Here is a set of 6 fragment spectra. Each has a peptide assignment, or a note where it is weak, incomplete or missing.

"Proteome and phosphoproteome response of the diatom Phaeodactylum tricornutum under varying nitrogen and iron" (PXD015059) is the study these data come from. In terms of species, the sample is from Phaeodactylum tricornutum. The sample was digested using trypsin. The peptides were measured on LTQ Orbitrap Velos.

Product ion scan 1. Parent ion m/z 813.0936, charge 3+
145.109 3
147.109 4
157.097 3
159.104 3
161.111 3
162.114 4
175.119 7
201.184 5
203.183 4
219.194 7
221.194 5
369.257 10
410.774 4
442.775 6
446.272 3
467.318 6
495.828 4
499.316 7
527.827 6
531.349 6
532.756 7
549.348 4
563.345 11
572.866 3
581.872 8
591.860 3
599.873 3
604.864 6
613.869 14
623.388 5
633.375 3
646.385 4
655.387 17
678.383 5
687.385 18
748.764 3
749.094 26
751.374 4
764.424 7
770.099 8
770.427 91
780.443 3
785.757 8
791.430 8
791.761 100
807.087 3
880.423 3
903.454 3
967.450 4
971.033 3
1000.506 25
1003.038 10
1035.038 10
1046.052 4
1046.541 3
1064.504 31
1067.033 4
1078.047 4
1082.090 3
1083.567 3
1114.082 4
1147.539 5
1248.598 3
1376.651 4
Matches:
  [+304.2054]-K[+304.2054]MLGATM[+31.9898]PSESAM[+15.9949]GTIR - 0.25
  [+304.2054]-K[+304.2054]M[+31.9898]LGATMPSESAM[+15.9949]GTIR - 0.10
  anything else - 0.65
Localization is not certain.
Ion assignments (best match):
145.109 3 none
147.109 4 none
157.097 3 none
159.104 3 none
161.111 3 none
162.114 4 none
175.119 7 y1
201.184 5 none
203.183 4 none
219.194 7 none
221.194 5 none
369.257 10 b1^2+
410.774 4 none
442.775 6 none
446.272 3 y4
467.318 6 none
495.828 4 none
499.316 7 none
527.827 6 none
531.349 6 none
532.756 7 y10^2+
549.348 4 none
563.345 11 none
572.866 3 none
581.872 8 none
591.860 3 none
599.873 3 none
604.864 6 none
613.869 14 none
623.388 5 none
633.375 3 none
646.385 4 none
655.387 17 none
678.383 5 b7-H2O^2+
687.385 18 b7^2+
748.764 3 none
749.094 26 none
751.374 4 y7
764.424 7 none
770.099 8 none
770.427 91 b9-H2O^2+
780.443 3 none
785.757 8 none
791.430 8 none
791.761 100 precursor-CH4SO^3+
807.087 3 precursor-H2O^3+
880.423 3 y8
903.454 3 y9-CH4SO
967.450 4 y9
971.033 3 none
1000.506 25 y10-CH4SO
1003.038 10 none
1035.038 10 none
1046.052 4 none
1046.541 3 none
1064.504 31 y10
1067.033 4 b15-NH3^2+
1078.047 4 none
1082.090 3 none
1083.567 3 none
1114.082 4 none
1147.539 5 none
1248.598 3 none
1376.651 4 none

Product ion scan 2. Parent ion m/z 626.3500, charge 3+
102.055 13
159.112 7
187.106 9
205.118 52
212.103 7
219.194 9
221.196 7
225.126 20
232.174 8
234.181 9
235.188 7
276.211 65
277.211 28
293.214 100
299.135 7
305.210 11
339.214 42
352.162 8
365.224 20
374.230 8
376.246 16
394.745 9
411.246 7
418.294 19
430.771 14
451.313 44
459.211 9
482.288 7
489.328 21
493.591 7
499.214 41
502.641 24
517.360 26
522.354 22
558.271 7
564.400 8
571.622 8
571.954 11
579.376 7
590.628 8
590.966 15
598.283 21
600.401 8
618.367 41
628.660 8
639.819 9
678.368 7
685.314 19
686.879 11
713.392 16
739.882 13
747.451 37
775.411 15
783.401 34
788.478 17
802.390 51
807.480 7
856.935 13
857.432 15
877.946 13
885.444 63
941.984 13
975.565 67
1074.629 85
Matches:
  [+304.2054]-IVTELDVPNSAEVSV selected as M+1 - 0.85
  anything else - 0.15
Molecular formula: C75[13C]7H138N19[15N]O29
Bond coverage: 6 of 14
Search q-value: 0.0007
Ion assignments:
102.055 13 imm. E
159.112 7 none
187.106 9 y2-H2O
205.118 52 y2
212.103 7 none
219.194 9 none
221.196 7 none
225.126 20 none
232.174 8 none
234.181 9 none
235.188 7 none
276.211 65 none
277.211 28 none
293.214 100 none
299.135 7 PNS internal
305.210 11 intact tag
339.214 42 none
352.162 8 none
365.224 20 none
374.230 8 none
376.246 16 none
394.745 9 none
411.246 7 none
418.294 19 b1
430.771 14 none
451.313 44 none
459.211 9 none
482.288 7 none
489.328 21 none
493.591 7 none
499.214 41 PNSAE internal
502.641 24 none
517.360 26 b2
522.354 22 none
558.271 7 none
564.400 8 none
571.622 8 none
571.954 11 none
579.376 7 none
590.628 8 none
590.966 15 none
598.283 21 PNSAEV internal
600.401 8 b3-H2O
618.367 41 none
628.660 8 none
639.819 9 none
678.368 7 none
685.314 19 none
686.879 11 none
713.392 16 none
739.882 13 none
747.451 37 b4
775.411 15 none
783.401 34 none
788.478 17 none
802.390 51 y8
807.480 7 none
856.935 13 none
857.432 15 none
877.946 13 none
885.444 63 none
941.984 13 none
975.565 67 b6
1074.629 85 b7

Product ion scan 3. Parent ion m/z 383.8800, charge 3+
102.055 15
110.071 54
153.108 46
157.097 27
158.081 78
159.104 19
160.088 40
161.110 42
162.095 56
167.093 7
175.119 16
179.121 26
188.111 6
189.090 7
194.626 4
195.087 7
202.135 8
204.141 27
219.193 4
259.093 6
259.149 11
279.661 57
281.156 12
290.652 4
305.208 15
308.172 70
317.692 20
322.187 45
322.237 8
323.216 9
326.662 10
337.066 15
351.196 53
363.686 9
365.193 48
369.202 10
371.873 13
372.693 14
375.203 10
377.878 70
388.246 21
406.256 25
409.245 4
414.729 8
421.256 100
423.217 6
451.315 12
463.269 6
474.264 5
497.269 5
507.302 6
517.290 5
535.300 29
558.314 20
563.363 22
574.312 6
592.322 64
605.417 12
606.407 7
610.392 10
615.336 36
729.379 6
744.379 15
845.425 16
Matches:
  [+304.2054]-TEGHRSR selected as M+3 - 0.95
Molecular formula: C39[13C]7H79N18[15N]O15
Bond coverage: 5 of 6
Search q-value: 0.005
Ion assignments:
102.055 15 imm. E
110.071 54 imm. H
153.108 46 none
157.097 27 none
158.081 78 none
159.104 19 none
160.088 40 none
161.110 42 none
162.095 56 none
167.093 7 none
175.119 16 y1
179.121 26 none
188.111 6 none
189.090 7 none
194.626 4 none
195.087 7 none
202.135 8 none
204.141 27 none
219.193 4 none
259.093 6 none
259.149 11 none
279.661 57 none
281.156 12 none
290.652 4 none
305.208 15 none
308.172 70 none
317.692 20 none
322.187 45 none
322.237 8 none
323.216 9 none
326.662 10 none
337.066 15 none
351.196 53 none
363.686 9 none
365.193 48 b4^2+
369.202 10 none
371.873 13 none
372.693 14 none
375.203 10 none
377.878 70 none
388.246 21 none
406.256 25 b1
409.245 4 none
414.729 8 none
421.256 100 none
423.217 6 none
451.315 12 none
463.269 6 none
474.264 5 none
497.269 5 none
507.302 6 a2
517.290 5 b2-H2O
535.300 29 b2
558.314 20 none
563.363 22 none
574.312 6 b3-H2O
592.322 64 b3
605.417 12 none
606.407 7 none
610.392 10 none
615.336 36 none
729.379 6 b4
744.379 15 none
845.425 16 none

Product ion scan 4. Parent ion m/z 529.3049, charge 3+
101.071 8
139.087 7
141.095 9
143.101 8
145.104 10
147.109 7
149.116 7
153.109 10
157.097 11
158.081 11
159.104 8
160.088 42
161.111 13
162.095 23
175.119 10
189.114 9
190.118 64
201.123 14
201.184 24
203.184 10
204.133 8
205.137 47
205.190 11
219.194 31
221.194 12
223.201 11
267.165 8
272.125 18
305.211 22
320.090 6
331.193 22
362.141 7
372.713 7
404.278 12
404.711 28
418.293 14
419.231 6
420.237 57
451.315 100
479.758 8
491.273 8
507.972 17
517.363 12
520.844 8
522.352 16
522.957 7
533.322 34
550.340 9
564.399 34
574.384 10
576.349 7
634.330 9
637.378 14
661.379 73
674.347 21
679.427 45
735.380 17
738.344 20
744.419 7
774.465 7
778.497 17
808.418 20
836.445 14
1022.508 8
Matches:
  [+304.2054]-DLQM[+15.9949]VN[+0.9840]IK[+304.2054] - 0.99
Molecular formula: C55[13C]14H120N16[15N]2O21S
Bond coverage: 7 of 7
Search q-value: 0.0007
Ion assignments:
101.071 8 imm. Q
139.087 7 none
141.095 9 none
143.101 8 none
145.104 10 none
147.109 7 none
149.116 7 none
153.109 10 none
157.097 11 none
158.081 11 none
159.104 8 none
160.088 42 none
161.111 13 none
162.095 23 none
175.119 10 none
189.114 9 none
190.118 64 none
201.123 14 none
201.184 24 none
203.184 10 none
204.133 8 none
205.137 47 none
205.190 11 none
219.194 31 none
221.194 12 none
223.201 11 none
267.165 8 none
272.125 18 none
305.211 22 intact tag
320.090 6 none
331.193 22 none
362.141 7 none
372.713 7 none
404.278 12 none
404.711 28 none
418.293 14 none
419.231 6 none
420.237 57 b1
451.315 100 y1
479.758 8 none
491.273 8 none
507.972 17 precursor-CH4SO^3+
517.363 12 none
520.844 8 none
522.352 16 none
522.957 7 none
533.322 34 b2
550.340 9 none
564.399 34 y2
574.384 10 none
576.349 7 none
634.330 9 none
637.378 14 none
661.379 73 b3
674.347 21 none
679.427 45 y3
735.380 17 none
738.344 20 none
744.419 7 b4-CH4SO
774.465 7 none
778.497 17 y4
808.418 20 b4
836.445 14 none
1022.508 8 b6

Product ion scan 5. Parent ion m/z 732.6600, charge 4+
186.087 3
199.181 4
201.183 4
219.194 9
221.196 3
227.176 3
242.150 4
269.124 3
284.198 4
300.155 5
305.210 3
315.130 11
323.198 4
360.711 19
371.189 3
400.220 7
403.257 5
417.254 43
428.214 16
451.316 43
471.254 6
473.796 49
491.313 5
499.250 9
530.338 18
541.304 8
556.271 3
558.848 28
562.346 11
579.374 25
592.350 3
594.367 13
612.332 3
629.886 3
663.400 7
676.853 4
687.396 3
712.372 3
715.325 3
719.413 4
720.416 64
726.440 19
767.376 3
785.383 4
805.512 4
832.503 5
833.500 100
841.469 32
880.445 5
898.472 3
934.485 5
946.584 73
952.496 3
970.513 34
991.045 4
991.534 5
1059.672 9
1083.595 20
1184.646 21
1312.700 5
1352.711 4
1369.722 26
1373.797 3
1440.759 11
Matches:
  [+304.2054]-SVTAGIILGAADLAGQTLEDFQK[+304.2054] selected as M+1 - 0.99
Molecular formula: C116[13C]14H216N32[15N]2O41
Bond coverage: 17 of 22
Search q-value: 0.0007
Ion assignments:
186.087 3 GQ internal
199.181 4 II-CO internal
201.183 4 none
219.194 9 none
221.196 3 none
227.176 3 II internal
242.150 4 AGI internal
269.124 3 none
284.198 4 GII internal
300.155 5 ADL internal
305.210 3 intact tag
315.130 11 GAAD internal
323.198 4 none
360.711 19 none
371.189 3 AADL internal
400.220 7 GQTL internal
403.257 5 none
417.254 43 none
428.214 16 none
451.316 43 y1
471.254 6 none
473.796 49 none
491.313 5 b2
499.250 9 none
530.338 18 none
541.304 8 none
556.271 3 none
558.848 28 none
562.346 11 y2-NH3
579.374 25 y2
592.350 3 none
594.367 13 none
612.332 3 none
629.886 3 none
663.400 7 b4
676.853 4 y9-NH3^2+
687.396 3 none
712.372 3 y10-NH3^2+
715.325 3 none
719.413 4 none
720.416 64 b5
726.440 19 y3
767.376 3 none
785.383 4 none
805.512 4 none
832.503 5 none
833.500 100 b6
841.469 32 y4
880.445 5 none
898.472 3 none
934.485 5 y15^2+
946.584 73 b7
952.496 3 y5-H2O
970.513 34 y5
991.045 4 none
991.534 5 none
1059.672 9 b8
1083.595 20 y6
1184.646 21 y7
1312.700 5 y8
1352.711 4 none
1369.722 26 y9
1373.797 3 b12
1440.759 11 y10

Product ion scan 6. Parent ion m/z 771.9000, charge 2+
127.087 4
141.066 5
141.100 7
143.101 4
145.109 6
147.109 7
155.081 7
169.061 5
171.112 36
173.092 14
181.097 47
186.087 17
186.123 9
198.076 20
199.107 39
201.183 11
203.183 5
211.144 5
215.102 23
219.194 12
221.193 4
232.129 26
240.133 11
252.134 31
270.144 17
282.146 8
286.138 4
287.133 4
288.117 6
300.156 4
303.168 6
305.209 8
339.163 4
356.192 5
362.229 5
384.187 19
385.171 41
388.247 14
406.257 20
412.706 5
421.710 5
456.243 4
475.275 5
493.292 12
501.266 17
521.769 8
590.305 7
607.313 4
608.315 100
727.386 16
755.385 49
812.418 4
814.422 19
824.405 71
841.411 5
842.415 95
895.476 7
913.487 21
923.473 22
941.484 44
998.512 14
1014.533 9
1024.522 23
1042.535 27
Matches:
  [+304.2054]-TSDFSVTPTANV - 0.99
Molecular formula: C60[13C]7H107N16[15N]O24
Bond coverage: 9 of 11
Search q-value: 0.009
Ion assignments:
127.087 4 none
141.066 5 none
141.100 7 none
143.101 4 none
145.109 6 none
147.109 7 none
155.081 7 TA-H2O internal
169.061 5 none
171.112 36 TP-CO internal
173.092 14 TA internal
181.097 47 TP-H2O internal
186.087 17 AN internal
186.123 9 none
198.076 20 none
199.107 39 TP internal
201.183 11 none
203.183 5 none
211.144 5 none
215.102 23 y2-NH3
219.194 12 none
221.193 4 none
232.129 26 y2
240.133 11 none
252.134 31 PTA-H2O internal
270.144 17 PTA internal
282.146 8 TPT-H2O internal
286.138 4 y3-NH3
287.133 4 TAN internal
288.117 6 none
300.156 4 TPT internal
303.168 6 y3
305.209 8 none
339.163 4 none
356.192 5 none
362.229 5 none
384.187 19 PTAN internal
385.171 41 none
388.247 14 none
406.257 20 b1
412.706 5 none
421.710 5 none
456.243 4 none
475.275 5 b2-H2O
493.292 12 b2
501.266 17 y5
521.769 8 none
590.305 7 b3-H2O
607.313 4 none
608.315 100 b3
727.386 16 a4
755.385 49 b4
812.418 4 none
814.422 19 a5
824.405 71 b5-H2O
841.411 5 none
842.415 95 b5
895.476 7 none
913.487 21 a6
923.473 22 b6-H2O
941.484 44 b6
998.512 14 none
1014.533 9 a7
1024.522 23 b7-H2O
1042.535 27 b7